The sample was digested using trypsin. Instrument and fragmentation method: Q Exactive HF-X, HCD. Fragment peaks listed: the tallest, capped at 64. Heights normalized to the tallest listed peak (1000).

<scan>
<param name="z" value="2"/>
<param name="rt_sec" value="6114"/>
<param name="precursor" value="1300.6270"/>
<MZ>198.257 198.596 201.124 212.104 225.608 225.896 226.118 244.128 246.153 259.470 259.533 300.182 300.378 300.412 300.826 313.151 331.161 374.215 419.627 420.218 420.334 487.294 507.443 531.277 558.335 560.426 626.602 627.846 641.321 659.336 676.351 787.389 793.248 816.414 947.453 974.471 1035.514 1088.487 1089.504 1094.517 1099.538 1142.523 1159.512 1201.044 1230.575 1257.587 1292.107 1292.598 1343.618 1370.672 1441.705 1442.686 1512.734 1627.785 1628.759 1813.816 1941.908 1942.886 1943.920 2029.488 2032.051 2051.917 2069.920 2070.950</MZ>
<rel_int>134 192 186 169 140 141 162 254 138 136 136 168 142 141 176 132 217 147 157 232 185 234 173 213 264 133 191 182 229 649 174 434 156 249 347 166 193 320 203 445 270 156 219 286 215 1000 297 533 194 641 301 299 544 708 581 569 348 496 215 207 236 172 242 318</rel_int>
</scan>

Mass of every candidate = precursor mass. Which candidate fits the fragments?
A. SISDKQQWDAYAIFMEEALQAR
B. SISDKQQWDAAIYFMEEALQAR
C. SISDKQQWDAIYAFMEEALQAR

B, i.e. SISDKQQWDAAIYFMEEALQAR. How many b and y ions match? 17 for A, 20 for B and 17 for C.

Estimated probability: 99%
Interpreted peaks:
201.124	b2
244.128	internal DK
246.153	y2
313.151	internal SDK-H2O
331.161	internal SDK
374.215	y3
487.294	y4
531.277	b5
558.335	y5
641.321	b6-H2O
659.336	b6
787.389	b7
816.414	y7
947.453	y8
1088.487	b9
1094.517	y9
1099.538	y18++
1142.523	b10-NH3
1230.575	b11
1257.587	y10
1292.107	precursor-NH3++
1292.598	precursor-NH3++ isotope
1370.672	y11
1441.705	y12
1512.734	y13
1627.785	y14
1941.908	y16